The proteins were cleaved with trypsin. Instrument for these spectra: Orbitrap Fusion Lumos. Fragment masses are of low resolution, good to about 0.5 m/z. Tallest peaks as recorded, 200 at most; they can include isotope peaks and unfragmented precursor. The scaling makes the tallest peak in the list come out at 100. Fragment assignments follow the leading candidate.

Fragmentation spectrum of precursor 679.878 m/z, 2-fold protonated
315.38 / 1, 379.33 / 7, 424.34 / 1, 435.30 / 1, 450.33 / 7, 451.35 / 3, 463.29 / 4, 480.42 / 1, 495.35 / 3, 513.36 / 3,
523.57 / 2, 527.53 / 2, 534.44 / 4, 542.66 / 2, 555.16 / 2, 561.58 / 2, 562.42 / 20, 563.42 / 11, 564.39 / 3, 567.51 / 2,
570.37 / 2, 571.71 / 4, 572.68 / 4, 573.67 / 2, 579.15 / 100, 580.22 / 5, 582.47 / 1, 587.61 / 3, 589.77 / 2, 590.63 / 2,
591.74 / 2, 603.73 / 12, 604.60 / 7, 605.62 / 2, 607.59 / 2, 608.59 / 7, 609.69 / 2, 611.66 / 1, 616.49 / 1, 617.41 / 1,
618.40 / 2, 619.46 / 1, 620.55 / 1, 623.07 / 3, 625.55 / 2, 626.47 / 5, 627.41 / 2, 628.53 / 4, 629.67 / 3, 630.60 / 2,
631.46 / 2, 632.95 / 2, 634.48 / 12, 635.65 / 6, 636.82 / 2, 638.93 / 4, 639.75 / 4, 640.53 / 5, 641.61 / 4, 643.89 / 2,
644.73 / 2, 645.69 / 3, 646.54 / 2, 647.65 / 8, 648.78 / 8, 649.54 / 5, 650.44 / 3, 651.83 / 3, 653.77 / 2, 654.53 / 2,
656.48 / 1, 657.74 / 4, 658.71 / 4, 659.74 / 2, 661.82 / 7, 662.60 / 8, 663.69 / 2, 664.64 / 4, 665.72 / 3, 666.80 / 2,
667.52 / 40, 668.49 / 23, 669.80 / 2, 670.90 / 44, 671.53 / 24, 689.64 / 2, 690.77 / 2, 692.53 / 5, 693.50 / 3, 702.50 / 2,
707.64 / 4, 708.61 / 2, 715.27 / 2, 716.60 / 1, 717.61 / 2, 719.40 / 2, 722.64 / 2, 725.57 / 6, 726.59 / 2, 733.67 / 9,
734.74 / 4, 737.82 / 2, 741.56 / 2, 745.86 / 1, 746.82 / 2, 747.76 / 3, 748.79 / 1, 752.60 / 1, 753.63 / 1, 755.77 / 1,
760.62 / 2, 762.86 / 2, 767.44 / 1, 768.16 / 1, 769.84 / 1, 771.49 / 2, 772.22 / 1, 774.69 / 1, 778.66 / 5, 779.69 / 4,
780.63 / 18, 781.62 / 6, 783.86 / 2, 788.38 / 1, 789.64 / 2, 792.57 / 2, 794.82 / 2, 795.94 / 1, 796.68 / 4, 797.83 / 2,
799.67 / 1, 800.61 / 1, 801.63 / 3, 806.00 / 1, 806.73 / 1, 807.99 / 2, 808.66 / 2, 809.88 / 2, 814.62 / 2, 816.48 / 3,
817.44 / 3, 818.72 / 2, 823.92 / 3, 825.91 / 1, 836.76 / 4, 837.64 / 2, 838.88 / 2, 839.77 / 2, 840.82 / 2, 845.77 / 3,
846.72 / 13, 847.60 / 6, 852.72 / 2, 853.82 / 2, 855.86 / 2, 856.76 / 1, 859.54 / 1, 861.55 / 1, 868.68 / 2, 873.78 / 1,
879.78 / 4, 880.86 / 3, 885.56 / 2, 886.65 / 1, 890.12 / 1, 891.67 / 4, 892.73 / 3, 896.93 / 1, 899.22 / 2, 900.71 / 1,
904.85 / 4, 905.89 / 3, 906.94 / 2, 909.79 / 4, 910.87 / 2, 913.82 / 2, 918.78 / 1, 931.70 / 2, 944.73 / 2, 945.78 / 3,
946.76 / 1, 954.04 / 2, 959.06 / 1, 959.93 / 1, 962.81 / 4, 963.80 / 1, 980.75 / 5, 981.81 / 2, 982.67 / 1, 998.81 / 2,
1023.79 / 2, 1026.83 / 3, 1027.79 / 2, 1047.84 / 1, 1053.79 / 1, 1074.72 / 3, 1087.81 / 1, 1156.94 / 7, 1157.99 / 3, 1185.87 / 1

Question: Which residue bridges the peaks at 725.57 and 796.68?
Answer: gap=71.11; residue=alanine (A); residue mass=71.04

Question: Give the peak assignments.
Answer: 379.33 is y3; 450.33 is y4; 563.42 is y5; 634.48 is y6; 733.67 is y7; 846.72 is y8; 945.78 is y9; 579.15 is y11^2; 513.36 is b5; 626.47 is b6; 725.57 is b7; 796.68 is b8; 980.75 is b10; 495.35 is b5-H2O; 707.64 is b7-H2O; 778.66 is b8-H2O; 891.67 is b9-H2O; 670.90 is prec-H2O^2; 451.35 is y4+i; 564.39 is y5+i; 627.41 is b6+i; 635.65 is y6+i; 726.59 is b7+i; 734.74 is y7+i; 797.83 is b8+i; 847.60 is y8+i; 946.76 is y9+i; 981.81 is b10+i

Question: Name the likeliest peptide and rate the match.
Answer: TTPNVLVALAGM(ox)R - 0.99

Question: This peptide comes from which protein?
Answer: NADP-dependent oxidoreductase domain-containing protein (SELMODRAFT_105734, D8S0I0), residues 311 to 323; it is shared, with other genes numbering 1.

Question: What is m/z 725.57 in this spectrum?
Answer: m/z 725.57 = b7; the first 7 residues (TTPNVLV), charge 1+.

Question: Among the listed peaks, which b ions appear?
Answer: b5, b6, b7, b8 and b10.